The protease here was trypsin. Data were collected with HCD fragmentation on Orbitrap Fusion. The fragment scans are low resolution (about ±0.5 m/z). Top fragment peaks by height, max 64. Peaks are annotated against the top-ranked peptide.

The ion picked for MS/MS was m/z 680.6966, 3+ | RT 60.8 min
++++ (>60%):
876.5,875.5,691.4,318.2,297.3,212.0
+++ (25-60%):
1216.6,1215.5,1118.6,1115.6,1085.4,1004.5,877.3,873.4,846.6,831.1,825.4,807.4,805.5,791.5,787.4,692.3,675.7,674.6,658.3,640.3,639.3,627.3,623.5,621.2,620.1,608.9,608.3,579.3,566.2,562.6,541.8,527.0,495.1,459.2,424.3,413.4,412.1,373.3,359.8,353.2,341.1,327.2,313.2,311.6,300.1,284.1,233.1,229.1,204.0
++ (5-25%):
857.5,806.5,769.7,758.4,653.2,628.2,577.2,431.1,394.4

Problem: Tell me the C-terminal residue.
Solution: Lysine, K.

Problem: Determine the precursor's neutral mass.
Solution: By the relation M = (m/z − 1.00728) × 3, M is 2039.068 Da.

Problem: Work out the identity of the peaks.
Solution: 204.0: y2 | 318.2: y3 | 691.4: y6 | 875.5: y8 | 1004.5: y9 | 1118.6: y10 | 608.3: y11^2+ | 791.5: y15^2+ | 459.2: b4 | 825.4: b8 | 413.4: b8^2+ | 805.5: b15^2+ | 300.1: y3-H2O | 857.5: y8-H2O | 327.2: b3-H2O | 431.1: y4 or a4 | 692.3: y6 isotope

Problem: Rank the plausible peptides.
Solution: ESKNPTPAPNEALFLLNGK [very strong]

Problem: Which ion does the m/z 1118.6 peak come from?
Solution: That peak, m/z 1118.6, is y10: the last 10 residues (NEALFLLNGK), charge 1+.

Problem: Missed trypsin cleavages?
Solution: The missed-cleavage count is 1, with no cut after K3.